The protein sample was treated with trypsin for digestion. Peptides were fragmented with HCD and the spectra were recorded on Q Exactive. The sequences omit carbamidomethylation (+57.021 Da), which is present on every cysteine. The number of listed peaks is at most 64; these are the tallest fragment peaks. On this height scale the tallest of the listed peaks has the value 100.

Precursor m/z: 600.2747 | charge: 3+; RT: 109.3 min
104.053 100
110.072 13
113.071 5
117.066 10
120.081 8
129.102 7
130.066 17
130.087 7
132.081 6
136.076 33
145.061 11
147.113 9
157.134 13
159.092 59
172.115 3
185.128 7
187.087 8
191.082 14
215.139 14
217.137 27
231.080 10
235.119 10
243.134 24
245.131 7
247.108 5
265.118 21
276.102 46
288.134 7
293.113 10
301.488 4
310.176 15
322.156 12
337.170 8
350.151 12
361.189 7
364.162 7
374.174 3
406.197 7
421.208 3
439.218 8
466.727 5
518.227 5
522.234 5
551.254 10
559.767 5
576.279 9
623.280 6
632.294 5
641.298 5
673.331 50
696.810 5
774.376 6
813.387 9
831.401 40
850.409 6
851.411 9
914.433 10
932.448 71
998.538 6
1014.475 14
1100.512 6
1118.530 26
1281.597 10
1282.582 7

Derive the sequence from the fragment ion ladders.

With m/z 600.2747 and charge 3+, the precursor has a neutral mass of 1797.802 Da.

y ions, from the C-terminus, starting at water plus a proton (19.018):
y1 147.113: +128.095 = K
y2 310.176: +163.063 = Y
y3 439.218: +129.042 = E
y4 576.279: +137.061 = H
y5 673.331: +97.052 = P
y6 774.376: +101.045 = T
y7 831.401: +57.025 = G
y8 932.448: +101.047 = T
y9 1118.530: +186.082 = W
y10 1281.597: +163.067 = Y
The last y ion falls 517.21 short of MH+, which corresponds to a gap that this step does not resolve

Beginning at a proton (1.007), read the b ions from the N-terminus:
b2 145.061: +144.054 = a gap, perhaps G + S
b3 276.102: +131.041 = M
b5 518.227: +242.125 = a gap, perhaps E + L/I, or K + N

Sequence with mass gaps: [144.054 Da]M[242.125 Da]YWTGTPHEYK.

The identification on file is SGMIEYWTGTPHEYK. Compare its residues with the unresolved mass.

SG accounts for the 144.054 gap (calc. 144.053).
IE accounts for the 242.125 gap (calc. 242.127).
The whole peptide comes to 1797.803 Da, against 1797.802 measured.

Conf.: 99%
Fragment matches: immonium M (104.053); immonium H (110.072); a2 (117.066); y1-H2O (129.102); y1-NH3 (130.087); immonium Y (136.076); b2 (145.061); y1 (147.113); immonium W (159.092); int IE-CO (215.139); int MI-CO (217.137); int PH (235.119); int IE (243.134); int MI (245.131); int EY-CO (265.118); b3 (276.102); int WT (288.134); int EY (293.113); y2 (310.176); int YW-CO (322.156); y5(2+) (337.170); int YW (350.151); int PHE (364.162); int MIE (374.174); int IEY (406.197); y3-H2O (421.208); y3 (439.218); y8(2+) (466.727); b5 (518.227); y9-NH3(2+) (551.254); y9(2+) (559.767); y4 (576.279); y10-H2O(2+) (632.294); y10(2+) (641.298); y5 (673.331); y11-H2O(2+) (696.810); y6 (774.376); y7-H2O (813.387); y7 (831.401); y8-H2O (914.433); y8 (932.448); y9-H2O (1100.512); y9 (1118.530); y10 (1281.597)